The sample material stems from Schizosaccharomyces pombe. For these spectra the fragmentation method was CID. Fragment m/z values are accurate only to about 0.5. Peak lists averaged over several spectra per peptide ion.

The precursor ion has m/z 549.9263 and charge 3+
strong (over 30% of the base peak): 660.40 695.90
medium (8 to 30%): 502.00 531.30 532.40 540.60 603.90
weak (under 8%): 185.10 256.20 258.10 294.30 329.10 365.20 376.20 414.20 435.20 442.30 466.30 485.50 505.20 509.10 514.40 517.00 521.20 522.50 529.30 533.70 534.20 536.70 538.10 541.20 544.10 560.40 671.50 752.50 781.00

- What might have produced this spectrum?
  SGIAISSTEM[Oxidation]DHQQK
Certainty: very strong

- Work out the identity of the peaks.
  329.10	b4
442.30	b5
502.00	y13+++
517.00	y8++
529.30	b6
560.40	y9++
603.90	y10++
660.40	y11++
695.90	y12++
752.50	y13++

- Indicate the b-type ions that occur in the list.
  b4, b5 and b6.